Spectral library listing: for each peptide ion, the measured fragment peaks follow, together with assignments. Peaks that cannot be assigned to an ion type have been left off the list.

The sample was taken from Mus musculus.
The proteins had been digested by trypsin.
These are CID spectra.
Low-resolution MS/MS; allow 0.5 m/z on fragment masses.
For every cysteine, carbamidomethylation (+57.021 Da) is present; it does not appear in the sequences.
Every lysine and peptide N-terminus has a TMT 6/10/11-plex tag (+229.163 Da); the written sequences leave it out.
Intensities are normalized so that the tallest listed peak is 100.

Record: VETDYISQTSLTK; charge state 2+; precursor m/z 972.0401
(329.28 9) = b1, (376.28 14) = y1, (430.24 4) = a2
(458.30 15) = b2, (477.40 26) = y2, (559.42 6) = b3
(590.50 10) = y3, (674.44 100) = b4, (675.41 9) = b4 iso1
(677.49 22) = y4, (778.59 30) = y5, (809.51 8) = a5
(837.51 49) = b5, (889.65 6) = y6-17, (906.65 14) = y6
(922.61 7) = a6, (932.64 4) = b6-18, (950.46 67) = b6
(951.50 10) = b6 iso1, (963.27 10) = p-18(2+), (975.68 4) = y7-18
(993.68 61) = y7, (994.56 9) = y7 iso1, (1019.58 6) = b7-18
(1037.64 15) = b7, (1106.80 25) = y8, (1107.74 4) = y8 iso1
(1147.70 13) = b8-18, (1165.68 12) = b8, (1248.77 5) = b9-18
(1251.80 4) = y9-18, (1266.78 11) = b9, (1267.67 4) = b9 iso1
(1269.87 86) = y9, (1270.93 15) = y9 iso1, (1335.89 7) = b10-18
(1353.84 5) = b10, (1384.88 7) = y10, (1448.96 11) = b11-18
(1466.89 4) = b11, (1467.88 4) = y11-18, (1485.93 21) = y11
(1486.98 4) = y11 iso1, (1567.99 9) = b12, (1614.98 13) = y12
P(correct): 99%

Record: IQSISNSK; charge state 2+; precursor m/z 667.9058
(315.20 35) = a1, (343.24 51) = b1, (376.44 29) = y1
(463.35 24) = y2, (471.32 31) = b2, (530.43 10) = a3
(540.55 12) = b3-18, (558.44 56) = b3, (577.43 17) = y3
(646.38 8) = y4-18, (659.34 58) = p-18(2+), (664.43 13) = y4
(758.42 23) = b5, (777.45 35) = y5, (864.59 45) = y6
(872.65 24) = b6, (959.57 9) = b7, (974.64 26) = y7-18
(992.68 100) = y7, (993.53 8) = y7 iso1
P(correct): 99%

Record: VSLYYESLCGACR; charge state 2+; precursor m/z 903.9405
(301.26 13) = a1, (329.27 23) = b1, (335.31 9) = y2
(398.25 8) = b2-18, (416.31 35) = b2, (463.21 15) = y4
(501.47 17) = a3, (529.45 22) = b3, (606.39 8) = y5-17
(623.21 17) = y5, (664.42 12) = a4, (692.52 53) = b4
(736.48 14) = y6, (823.48 84) = y7, (855.57 32) = b5
(895.15 14) = p-18(2+), (952.40 32) = y8, (984.63 57) = b6
(985.67 8) = b6 iso1, (1053.73 10) = b7-18, (1071.62 27) = b7
(1115.56 58) = y9, (1166.81 21) = b8-18, (1184.71 15) = b8
(1278.65 79) = y10, (1279.72 10) = y10 iso1, (1344.81 17) = b9
(1391.76 24) = y11, (1401.81 7) = b10, (1472.84 18) = b11
(1478.82 100) = y12, (1479.86 17) = y12 iso1, (1632.91 8) = b12
P(correct): 99%

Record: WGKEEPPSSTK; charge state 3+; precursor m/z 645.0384
(376.30 9) = y1, (416.23 17) = b1 or b3(2+), (423.21 31) = y6(2+)
(477.37 12) = y2, (480.36 24) = b4(2+), (545.00 100) = b5(2+)
(564.37 8) = y3, (593.52 24) = b6(2+), (634.38 5) = y4-17
(639.16 13) = p-18(3+), (651.46 5) = y4, (685.76 5) = b8(2+)
(748.61 15) = y5, (759.61 19) = y10(2+), (845.62 51) = y6
(846.61 21) = y6 iso1, (1088.72 13) = b5
P(correct): 99%